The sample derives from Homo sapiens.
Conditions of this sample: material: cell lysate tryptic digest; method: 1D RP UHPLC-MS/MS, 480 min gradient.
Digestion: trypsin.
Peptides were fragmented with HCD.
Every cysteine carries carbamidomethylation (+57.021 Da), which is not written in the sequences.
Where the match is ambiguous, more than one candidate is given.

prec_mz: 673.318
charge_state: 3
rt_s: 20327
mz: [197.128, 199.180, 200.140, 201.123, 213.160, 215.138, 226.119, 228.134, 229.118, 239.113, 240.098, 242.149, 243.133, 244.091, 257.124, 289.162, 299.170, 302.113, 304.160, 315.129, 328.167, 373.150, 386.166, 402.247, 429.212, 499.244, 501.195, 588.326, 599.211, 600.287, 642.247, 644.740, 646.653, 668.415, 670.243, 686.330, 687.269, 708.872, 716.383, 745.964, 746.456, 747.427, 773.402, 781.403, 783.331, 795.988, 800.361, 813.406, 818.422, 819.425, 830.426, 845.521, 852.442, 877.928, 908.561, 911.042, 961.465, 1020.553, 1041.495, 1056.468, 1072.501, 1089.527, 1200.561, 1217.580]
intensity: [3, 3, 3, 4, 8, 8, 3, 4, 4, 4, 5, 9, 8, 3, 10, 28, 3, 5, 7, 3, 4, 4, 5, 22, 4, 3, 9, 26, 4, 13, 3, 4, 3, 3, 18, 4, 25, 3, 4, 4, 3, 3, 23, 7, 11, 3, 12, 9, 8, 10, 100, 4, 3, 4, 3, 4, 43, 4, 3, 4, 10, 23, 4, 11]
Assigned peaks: 289.162 = y3; 402.247 = y4; 588.326 = y5; 716.383 = y6; 773.402 = y7; 830.426 = y8; 961.465 = y9; 1089.527 = y10; 1217.580 = y11; 302.113 = b2; 373.150 = b3; 687.269 = b6; 800.361 = b7; 1056.468 = b9; 813.406 = y8-NH3; 1072.501 = y10-NH3; 1200.561 = y11-NH3; 599.211 = b5-NH3; 670.243 = b6-NH3; 783.331 = b7-NH3; 228.134 = internal LGG; 242.149 = internal IQ; 244.091 = internal EN; 257.124 = internal QQ; 299.170 = internal NAI; 315.129 = internal AEN; 386.166 = internal AENA
Leading candidate: WDAENAIQQMGGQWLGGR via the M+1 peak 0.90
Theoretical neutral mass: 2015.9272 Da
Explained intensity: 70%
Bonds covered: 12 of 17
Organism: Homo sapiens
Observed mass: 2016.932 Da (M+1 peak)
Order taken from the database: W1-D2, E4-A6, G16-R18